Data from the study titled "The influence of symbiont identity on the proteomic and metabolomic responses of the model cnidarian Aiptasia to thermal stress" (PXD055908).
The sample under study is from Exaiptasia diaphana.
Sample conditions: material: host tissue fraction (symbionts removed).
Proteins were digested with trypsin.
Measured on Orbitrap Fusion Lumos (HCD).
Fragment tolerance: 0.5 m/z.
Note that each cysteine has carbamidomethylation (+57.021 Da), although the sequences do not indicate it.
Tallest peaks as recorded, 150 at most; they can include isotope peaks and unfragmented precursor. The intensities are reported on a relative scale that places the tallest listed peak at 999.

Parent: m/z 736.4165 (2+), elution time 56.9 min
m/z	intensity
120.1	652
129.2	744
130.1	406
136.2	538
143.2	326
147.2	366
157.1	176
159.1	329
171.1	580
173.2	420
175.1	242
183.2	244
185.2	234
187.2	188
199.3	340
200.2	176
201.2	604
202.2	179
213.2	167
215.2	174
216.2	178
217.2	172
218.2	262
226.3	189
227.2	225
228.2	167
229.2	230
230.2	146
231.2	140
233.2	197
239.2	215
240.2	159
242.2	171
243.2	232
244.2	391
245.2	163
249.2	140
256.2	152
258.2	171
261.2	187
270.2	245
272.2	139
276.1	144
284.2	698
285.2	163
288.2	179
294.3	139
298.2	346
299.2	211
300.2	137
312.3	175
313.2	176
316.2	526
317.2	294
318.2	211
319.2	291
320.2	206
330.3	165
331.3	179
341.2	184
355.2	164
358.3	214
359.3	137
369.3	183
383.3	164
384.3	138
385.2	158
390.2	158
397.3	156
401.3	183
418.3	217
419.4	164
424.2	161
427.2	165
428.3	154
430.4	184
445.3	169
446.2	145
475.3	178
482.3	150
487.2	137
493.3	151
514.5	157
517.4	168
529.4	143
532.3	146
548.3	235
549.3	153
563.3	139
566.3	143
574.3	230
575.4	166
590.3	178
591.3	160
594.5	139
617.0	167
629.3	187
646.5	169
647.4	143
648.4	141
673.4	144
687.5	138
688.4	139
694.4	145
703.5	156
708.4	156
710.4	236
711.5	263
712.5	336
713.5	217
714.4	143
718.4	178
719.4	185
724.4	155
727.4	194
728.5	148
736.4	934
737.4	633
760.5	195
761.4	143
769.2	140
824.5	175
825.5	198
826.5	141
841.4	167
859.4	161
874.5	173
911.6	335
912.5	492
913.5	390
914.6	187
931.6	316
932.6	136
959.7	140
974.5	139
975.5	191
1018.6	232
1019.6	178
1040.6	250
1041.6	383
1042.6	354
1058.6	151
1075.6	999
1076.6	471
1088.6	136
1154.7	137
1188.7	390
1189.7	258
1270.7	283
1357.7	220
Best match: VAIIGSGNWGSVIAK
Certainty: high, 99%
Monoisotopic mass: 1470.8195 Da | Mass error: -0.7 ppm | Explained intensity: 27% | Backbone bonds with an ion: 13 of 14 | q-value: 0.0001 | Neutral mass: 1470.818 Da
Fragment ions: 147.2: y(1), 218.2: y(2), 331.3: y(3), 430.4: y(4), 517.4: y(5), 574.3: y(6), 760.5: y(7), 874.5: y(8), 931.6: y(9), 1018.6: y(10), 1075.6: y(11), 1188.7: y(12), 171.1: b(2), 284.2: b(3), 397.3: b(4), 712.5: b(8), 129.2: y(1)-H2O, 201.2: y(2)-NH3, 313.2: y(3)-H2O, 1058.6: y(11)-NH3, 694.4: b(8)-H2O, 143.2: a(2), 256.2: a(3), 369.3: a(4), 727.4: p-H2O 2+, 159.1: immonium W, 932.6: y(9) iso1, 1019.6: y(10) iso1, 1076.6: y(11) iso1, 1189.7: y(12) iso1